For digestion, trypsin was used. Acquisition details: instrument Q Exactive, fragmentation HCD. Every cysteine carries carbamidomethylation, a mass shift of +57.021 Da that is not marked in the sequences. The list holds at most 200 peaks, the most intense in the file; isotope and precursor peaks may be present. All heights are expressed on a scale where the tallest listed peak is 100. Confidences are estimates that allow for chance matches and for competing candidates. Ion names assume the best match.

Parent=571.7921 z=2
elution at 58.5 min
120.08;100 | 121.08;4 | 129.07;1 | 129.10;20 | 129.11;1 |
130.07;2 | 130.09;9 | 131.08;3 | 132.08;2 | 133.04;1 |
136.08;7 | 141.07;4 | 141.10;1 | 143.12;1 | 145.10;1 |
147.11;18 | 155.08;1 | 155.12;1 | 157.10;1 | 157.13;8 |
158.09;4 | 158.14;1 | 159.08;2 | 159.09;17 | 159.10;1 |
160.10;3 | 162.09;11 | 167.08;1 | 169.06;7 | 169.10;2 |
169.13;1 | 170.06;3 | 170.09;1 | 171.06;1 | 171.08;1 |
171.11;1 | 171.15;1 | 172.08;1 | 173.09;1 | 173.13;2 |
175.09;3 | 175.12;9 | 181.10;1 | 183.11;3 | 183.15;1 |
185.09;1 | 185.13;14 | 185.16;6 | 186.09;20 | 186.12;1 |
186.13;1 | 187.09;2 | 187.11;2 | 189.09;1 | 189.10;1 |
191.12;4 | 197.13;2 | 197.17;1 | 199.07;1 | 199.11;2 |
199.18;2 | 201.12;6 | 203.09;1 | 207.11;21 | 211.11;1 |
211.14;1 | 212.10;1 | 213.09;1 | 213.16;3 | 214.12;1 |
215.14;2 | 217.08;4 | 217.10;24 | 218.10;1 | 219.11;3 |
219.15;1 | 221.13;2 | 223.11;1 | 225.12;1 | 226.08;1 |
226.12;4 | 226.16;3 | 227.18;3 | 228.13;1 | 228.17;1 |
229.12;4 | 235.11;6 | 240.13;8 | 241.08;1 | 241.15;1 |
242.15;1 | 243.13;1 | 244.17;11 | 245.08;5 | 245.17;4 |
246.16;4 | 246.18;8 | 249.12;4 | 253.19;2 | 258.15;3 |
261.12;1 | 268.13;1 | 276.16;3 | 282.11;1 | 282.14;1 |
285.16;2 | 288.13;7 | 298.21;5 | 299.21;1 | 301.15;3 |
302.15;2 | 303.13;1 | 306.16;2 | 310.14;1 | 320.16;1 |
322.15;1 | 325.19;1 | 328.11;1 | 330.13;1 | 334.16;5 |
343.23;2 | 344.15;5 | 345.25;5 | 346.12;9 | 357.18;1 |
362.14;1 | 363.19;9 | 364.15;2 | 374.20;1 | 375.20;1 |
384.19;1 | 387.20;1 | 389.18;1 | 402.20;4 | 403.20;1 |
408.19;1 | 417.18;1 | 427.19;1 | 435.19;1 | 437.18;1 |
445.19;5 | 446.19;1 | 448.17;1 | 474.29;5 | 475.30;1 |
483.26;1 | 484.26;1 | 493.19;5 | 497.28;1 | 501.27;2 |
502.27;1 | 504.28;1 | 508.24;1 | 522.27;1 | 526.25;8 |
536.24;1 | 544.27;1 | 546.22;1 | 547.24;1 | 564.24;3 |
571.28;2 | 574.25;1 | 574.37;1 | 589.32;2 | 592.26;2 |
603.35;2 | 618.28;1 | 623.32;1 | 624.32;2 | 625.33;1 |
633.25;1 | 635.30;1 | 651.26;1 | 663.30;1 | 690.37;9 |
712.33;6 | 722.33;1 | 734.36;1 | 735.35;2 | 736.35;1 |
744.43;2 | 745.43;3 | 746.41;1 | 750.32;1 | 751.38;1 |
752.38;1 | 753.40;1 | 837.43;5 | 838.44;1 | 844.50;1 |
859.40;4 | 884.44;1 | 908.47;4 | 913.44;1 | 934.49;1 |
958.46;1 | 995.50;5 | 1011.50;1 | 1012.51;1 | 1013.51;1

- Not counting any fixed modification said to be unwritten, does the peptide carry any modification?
  None.

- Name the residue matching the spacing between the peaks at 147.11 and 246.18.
  They sit 99.07 apart, and that matches valine (V) (residue mass 99.07).

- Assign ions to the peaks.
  {"120.08": "F immonium", "121.08": "F immonium iso1", "129.10": "y1-18", "130.09": "y1-17", "147.11": "y1", "207.11": "a2", "217.10": "b2-18", "218.10": "b2-18 iso1", "228.17": "y2-18", "235.11": "b2", "246.18": "y2", "288.13": "b3-18", "302.15": "int AFT-18", "320.16": "int AFT", "328.11": "int TDE-18", "344.15": "int DEV", "345.25": "y3", "346.12": "int TDE", "364.15": "int FTD", "435.19": "int AFTD", "445.19": "int TDEV", "446.19": "int TDEV iso1", "474.29": "y4", "475.30": "y4 iso1", "493.19": "int FTDE", "589.32": "y5", "690.37": "y6", "837.43": "y7", "838.44": "y7 iso1", "908.47": "y8", "995.50": "y9"}

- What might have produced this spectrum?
  FSAFTDEVVK
Match confidence: almost certain, 99%
Also possible: -
Probable co-eluting peptide: ANVFWYSEK [z=2] - b2 186.09, y2 276.16, b3 285.16, y3 363.19, y4 526.25, y5 712.33, y6 859.40